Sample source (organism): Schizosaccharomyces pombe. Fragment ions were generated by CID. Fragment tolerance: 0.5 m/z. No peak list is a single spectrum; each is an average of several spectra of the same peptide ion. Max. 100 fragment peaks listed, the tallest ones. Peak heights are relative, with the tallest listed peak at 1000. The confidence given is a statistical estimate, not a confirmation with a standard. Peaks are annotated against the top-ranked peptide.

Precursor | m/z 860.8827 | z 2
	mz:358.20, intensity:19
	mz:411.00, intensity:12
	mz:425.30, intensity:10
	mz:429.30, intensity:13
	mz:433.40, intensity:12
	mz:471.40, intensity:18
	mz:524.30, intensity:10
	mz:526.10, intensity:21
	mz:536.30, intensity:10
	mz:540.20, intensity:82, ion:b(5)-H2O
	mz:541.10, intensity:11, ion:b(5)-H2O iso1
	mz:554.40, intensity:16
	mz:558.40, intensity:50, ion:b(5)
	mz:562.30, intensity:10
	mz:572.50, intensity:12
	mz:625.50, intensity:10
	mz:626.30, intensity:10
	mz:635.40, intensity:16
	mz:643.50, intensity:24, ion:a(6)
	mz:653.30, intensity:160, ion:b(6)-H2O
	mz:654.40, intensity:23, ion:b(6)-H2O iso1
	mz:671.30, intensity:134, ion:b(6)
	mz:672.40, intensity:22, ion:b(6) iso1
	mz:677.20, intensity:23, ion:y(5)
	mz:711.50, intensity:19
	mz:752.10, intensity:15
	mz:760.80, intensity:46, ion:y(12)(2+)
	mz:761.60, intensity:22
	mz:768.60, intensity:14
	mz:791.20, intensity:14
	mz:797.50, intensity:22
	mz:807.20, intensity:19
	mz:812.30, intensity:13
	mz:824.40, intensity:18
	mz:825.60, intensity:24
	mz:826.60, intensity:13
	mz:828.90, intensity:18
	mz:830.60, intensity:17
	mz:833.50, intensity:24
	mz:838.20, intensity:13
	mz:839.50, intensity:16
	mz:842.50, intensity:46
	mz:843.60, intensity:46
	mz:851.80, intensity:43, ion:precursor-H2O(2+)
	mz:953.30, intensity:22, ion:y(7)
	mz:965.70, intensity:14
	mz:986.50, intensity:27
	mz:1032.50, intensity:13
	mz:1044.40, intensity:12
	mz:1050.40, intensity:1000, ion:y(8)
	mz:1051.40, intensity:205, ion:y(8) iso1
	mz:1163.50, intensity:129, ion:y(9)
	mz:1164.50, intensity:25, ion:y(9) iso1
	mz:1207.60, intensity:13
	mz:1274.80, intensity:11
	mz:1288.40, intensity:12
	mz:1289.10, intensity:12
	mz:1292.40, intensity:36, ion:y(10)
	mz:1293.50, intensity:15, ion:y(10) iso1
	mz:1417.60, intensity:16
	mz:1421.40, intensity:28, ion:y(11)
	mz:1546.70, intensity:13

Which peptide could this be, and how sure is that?
TVVEEIPEM(ox)DEEER - 99%

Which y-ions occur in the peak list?
y5, y7, y8, y9, y10, y11 and y12.

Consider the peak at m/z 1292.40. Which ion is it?
The signal at m/z 1292.40 is annotated y(10): the last 10 residues (EIPEMDEEER), charge 1+.